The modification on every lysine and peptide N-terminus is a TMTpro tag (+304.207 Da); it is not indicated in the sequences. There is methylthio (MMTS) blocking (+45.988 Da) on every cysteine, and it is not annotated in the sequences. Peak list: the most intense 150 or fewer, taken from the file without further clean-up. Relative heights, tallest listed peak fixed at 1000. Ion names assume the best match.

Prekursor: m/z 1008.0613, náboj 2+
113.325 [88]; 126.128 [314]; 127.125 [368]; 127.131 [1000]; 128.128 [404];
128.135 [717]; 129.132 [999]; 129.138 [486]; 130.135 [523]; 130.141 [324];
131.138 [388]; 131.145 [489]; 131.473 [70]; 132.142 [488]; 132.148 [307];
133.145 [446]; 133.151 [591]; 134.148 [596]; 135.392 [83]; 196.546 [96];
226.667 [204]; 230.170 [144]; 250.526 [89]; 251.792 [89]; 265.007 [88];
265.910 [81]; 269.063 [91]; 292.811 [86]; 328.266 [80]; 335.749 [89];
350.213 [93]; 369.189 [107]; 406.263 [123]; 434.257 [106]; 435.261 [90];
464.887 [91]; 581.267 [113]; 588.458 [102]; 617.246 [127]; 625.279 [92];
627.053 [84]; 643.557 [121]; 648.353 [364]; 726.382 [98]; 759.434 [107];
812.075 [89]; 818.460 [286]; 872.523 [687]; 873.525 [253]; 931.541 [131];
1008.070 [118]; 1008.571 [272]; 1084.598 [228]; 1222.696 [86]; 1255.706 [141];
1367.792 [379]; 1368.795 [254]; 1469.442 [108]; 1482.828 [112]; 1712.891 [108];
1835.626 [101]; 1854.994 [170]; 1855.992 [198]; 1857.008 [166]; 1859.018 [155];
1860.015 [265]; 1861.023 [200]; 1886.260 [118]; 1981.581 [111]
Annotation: 872.523 [y8], 1084.598 [y10 +PD], 1367.792 [y13 +IGI], 1482.828 [y14 +D], 434.257 [b1 +E], 648.353 [b3 +VD], 818.460 [b5 +IG], 931.541 [b6 +I], 406.263 [a1], 1008.070 [prec++], 126.128 [tag reporter], 127.125 [tag reporter], 127.131 [tag reporter], 128.128 [tag reporter], 128.135 [tag reporter], 129.132 [tag reporter], 129.138 [tag reporter], 130.135 [tag reporter], 130.141 [tag reporter], 131.138 [tag reporter], 131.145 [tag reporter], 132.142 [tag reporter], 132.148 [tag reporter], 133.145 [tag reporter], 133.151 [tag reporter], 134.148 [tag reporter], 873.525 [y8 iso1], 1008.571 [prec++ iso1], 1368.795 [y13 iso1]
Leading candidate: EVDIGIPDATGRLEIL (prob. 0.75)
Neutral mass: 2014.108 Da

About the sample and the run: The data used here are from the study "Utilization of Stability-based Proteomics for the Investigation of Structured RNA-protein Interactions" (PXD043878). The sample was prepared from Homo sapiens. Experimental condition: strain: LNCaP; material: nuclear lysate. Proteins were digested with trypsin. MS instrument: Orbitrap Exploris 480 | fragmentation: HCD.